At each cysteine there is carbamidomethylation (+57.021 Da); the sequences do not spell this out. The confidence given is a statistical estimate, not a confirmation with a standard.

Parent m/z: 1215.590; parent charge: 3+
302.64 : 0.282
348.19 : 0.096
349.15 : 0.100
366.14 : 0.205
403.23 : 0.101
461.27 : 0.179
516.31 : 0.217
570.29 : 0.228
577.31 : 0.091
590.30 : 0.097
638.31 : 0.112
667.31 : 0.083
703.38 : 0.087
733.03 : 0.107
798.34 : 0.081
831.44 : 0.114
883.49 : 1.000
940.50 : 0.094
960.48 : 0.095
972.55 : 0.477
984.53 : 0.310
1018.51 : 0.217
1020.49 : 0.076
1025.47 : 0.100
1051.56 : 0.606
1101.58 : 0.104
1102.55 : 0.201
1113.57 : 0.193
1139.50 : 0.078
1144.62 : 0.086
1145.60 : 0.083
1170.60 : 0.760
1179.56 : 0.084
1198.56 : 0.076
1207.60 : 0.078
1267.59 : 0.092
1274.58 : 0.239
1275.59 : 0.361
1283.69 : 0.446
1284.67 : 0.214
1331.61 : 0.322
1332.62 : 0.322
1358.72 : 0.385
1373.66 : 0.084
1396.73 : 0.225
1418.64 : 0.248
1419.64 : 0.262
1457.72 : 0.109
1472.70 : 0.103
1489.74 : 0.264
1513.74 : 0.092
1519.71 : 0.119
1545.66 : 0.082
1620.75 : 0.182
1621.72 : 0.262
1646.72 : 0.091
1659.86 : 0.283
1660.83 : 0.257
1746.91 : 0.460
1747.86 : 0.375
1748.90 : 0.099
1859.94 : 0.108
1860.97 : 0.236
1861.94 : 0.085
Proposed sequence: GTHEELMNLNGDYATIFNN(deam)LLLGETPPVEINSK
Match confidence: 0.45
Alternatives: GTHEELMNLNGDYATIFN(deam)NLLLGETPPVEINSK - 0.40; GTHEELMNLNGDYATIFNNLLLGETPPVEINSK via the M+1 peak - 0.05
Protein match: ATP-binding cassette sub-family C member 5 (ABCC5, O15440)
Location: 765-797
Protein's organism: Homo sapiens
Precursor neutral mass: 3643.748 Da
Peak identities (best match): 348.19 y3 | 461.27 y4 | 883.49 y8 | 984.53 y9 | 1113.57 y10 | 1170.60 y11 | 1283.69 y12 | 1489.74 y27 2+ | 667.31 b6 | 798.34 b7 | 1025.47 b9 | 1139.50 b10 | 1545.66 b14 | 1646.72 b15 | 1519.71 b28-NH3 2+

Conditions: Organism: Homo sapiens. Experimental condition: strain: OVISE; material: cultured cells; genotype: ARID1A mutant with tet-inducible wild-type ARID1A; treatment: vehicle (DMSO); time: 96 h; medium: RPMI 1640 with 10% fetal calf serum. The sample was digested using trypsin. Which fragmentation method? HCD.